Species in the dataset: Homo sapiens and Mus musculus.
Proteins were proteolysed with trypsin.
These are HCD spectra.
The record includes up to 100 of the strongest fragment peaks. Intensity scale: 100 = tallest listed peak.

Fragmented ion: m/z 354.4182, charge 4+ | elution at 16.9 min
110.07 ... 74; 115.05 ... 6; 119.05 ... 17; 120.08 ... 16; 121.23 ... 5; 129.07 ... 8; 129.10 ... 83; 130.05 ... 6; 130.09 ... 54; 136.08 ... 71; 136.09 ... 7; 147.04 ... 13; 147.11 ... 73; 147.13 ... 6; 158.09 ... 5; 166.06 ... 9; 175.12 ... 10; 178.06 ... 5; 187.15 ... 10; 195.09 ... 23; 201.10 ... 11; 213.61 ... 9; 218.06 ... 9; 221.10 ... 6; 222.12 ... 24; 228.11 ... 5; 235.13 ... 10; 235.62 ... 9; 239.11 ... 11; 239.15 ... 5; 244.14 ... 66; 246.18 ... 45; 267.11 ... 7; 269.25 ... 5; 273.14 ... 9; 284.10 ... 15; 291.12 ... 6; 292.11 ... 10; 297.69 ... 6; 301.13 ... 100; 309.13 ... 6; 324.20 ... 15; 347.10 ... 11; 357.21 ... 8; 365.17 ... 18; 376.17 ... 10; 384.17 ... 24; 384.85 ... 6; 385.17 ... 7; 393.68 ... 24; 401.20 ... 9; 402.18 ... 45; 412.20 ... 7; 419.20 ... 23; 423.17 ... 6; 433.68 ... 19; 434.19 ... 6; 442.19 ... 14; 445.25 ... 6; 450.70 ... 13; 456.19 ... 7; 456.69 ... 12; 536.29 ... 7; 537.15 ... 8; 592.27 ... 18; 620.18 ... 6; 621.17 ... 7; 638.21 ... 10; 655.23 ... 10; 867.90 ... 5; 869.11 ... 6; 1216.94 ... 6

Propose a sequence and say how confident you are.
YHTINGHNCEVK (99%)

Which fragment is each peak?
110.07 = Imm-H, 129.10 = y1-H2O, 130.09 = y1-NH3, 136.08 = Imm-Y, 147.11 = y1, 195.09 = internal-GH, 218.06 = internal-NC, 221.10 = internal-HT-H2O, 239.11 = internal-HT, 246.18 = y2, 273.14 = a2, 301.13 = b2, 309.13 = internal-NGH, 347.10 = internal-NCE, 357.21 = y3-H2O, 365.17 = y6^2, 384.17 = b3-H2O, 385.17 = y7-NH3^2, 393.68 = y7^2, 402.18 = b3, 412.20 = b7^2, 423.17 = internal-NGHN, 442.19 = y8-NH3^2, 450.70 = y8^2, 592.27 = y5

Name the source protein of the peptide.
Heterogeneous nuclear ribonucleoprotein A3 (HNRNPA3, P51991, Homo sapiens), residues 188 to 199; number of other genes with the same peptide: 2.